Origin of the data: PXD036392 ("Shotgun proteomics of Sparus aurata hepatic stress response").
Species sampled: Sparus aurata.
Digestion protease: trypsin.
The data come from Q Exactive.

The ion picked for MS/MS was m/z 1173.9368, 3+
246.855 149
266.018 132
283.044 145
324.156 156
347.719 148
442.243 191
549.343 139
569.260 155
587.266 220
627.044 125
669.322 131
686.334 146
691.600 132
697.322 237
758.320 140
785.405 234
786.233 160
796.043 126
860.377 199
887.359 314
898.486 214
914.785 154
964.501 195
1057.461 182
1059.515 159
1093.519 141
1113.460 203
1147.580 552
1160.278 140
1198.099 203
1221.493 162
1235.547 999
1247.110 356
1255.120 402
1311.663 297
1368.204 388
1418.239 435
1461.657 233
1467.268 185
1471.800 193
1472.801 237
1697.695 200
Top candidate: EATGVEVVLINTPPGDVNAGDLGLGAVPGREAEFR
Certainty: strong, 90%
Modified residues: none
Chemical formula: C153H247N43O52
Theoretical neutral mass: 3518.8005 Da
Precursor mass error: -3.4 ppm
Intensity explained: 38%
Bonds covered: 9 of 34
From protein: Putative hydroxypyruvate isomerase (HYI, A0A671X8A8)
Position in protein: 53-87
Organism: Sparus aurata
Residues whose order the peaks leave open: E1-E6, P13-D16, V17-D21, L22-R35
Assigned peaks: 1147.580: y23^2+, 1255.120: y25^2+, 1368.204: y27^2+, 1311.663: y26^2+, 1472.801: y14 isotope, 785.405: b8, 587.266: b6, 898.486: b9, 1198.099: y24^2+, 964.501: y19^2+, 1471.800: y14, 1467.268: y29^2+, 569.260: b6-18, 686.334: b7